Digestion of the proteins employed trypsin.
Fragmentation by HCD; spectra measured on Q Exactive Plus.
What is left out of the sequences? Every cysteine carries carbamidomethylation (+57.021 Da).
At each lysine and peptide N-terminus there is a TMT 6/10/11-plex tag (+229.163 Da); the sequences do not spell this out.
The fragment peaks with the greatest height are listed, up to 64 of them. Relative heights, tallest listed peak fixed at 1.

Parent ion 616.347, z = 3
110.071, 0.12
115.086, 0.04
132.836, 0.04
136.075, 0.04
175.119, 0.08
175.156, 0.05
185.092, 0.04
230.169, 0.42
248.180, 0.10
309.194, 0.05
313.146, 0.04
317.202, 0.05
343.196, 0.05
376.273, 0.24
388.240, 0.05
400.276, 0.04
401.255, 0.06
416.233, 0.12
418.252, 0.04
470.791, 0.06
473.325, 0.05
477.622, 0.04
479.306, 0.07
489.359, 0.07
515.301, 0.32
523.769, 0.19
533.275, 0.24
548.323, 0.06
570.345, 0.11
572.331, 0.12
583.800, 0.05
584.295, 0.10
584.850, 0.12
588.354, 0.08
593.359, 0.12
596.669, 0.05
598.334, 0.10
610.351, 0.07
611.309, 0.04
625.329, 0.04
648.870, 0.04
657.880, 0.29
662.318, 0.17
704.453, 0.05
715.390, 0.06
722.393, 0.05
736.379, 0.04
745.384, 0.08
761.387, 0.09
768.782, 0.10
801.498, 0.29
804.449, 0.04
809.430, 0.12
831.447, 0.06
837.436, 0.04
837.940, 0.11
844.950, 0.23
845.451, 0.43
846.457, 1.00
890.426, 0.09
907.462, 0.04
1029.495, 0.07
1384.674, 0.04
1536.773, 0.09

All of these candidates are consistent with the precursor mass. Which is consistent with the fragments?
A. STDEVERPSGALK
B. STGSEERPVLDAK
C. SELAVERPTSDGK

A fits best. b and y ion matches: 17 for A, 5 for B and 4 for C.

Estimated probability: 0.99
Peaks accounted for:
230.169: intact tag
317.202: b1
376.273: y1
401.255: y6++
418.252: b2
470.791: y7-NH3++
479.306: y7++
489.359: y2
523.769: b7++
533.275: b3
584.850: y9-NH3++
593.359: y9++
610.351: parent-H2O+++
648.870: y10-H2O++
657.880: y10++
662.318: b4
704.453: y5
715.390: y11++
736.379: b12++
761.387: b5
801.498: y6
890.426: b6
1029.495: b7-NH3